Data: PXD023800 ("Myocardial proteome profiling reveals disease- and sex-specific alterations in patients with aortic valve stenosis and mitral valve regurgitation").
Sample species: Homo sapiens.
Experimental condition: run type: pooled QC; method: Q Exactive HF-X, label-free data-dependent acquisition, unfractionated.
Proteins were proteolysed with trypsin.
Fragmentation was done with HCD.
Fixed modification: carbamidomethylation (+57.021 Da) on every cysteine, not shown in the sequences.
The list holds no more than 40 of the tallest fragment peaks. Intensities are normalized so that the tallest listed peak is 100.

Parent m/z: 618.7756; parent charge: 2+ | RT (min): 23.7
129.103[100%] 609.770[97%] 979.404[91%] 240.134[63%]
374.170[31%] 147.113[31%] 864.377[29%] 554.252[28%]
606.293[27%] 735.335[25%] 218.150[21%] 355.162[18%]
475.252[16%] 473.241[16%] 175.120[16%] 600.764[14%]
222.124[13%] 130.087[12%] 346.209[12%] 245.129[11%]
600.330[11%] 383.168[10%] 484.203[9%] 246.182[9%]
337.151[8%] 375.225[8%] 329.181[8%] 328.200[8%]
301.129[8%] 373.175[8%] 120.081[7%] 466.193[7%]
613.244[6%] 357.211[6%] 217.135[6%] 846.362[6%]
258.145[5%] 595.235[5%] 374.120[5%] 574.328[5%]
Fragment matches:
147.113 → y1 +K
218.150 → y2 +A
346.209 → y3 +Q
475.252 → y4 +E
606.293 → y5 +M
735.335 → y6 +E
864.377 → y7 +E
979.404 → y8 +D
554.252 → y9++ +K
258.145 → b2 +EK
373.175 → b3 +D
129.103 → y1-H2O
130.087 → y1-NH3
328.200 → y3-H2O
329.181 → y3-NH3
846.362 → y7-H2O
240.134 → b2-H2O
355.162 → b3-H2O
484.203 → b4-H2O
613.244 → b5-H2O
609.770 → precursor-H2O++
374.120 → internal DEE
Best match: EKDEEMEQAK, firm
Modifications: none
Molecular formula: C49H81N13O22S
Precursor mass error: +2.2 ppm
Intensity explained: 77%
Bonds covered: 9 of 9
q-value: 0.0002
Measured neutral mass: 1235.537 Da
Cleavage: one end was not made by the enzyme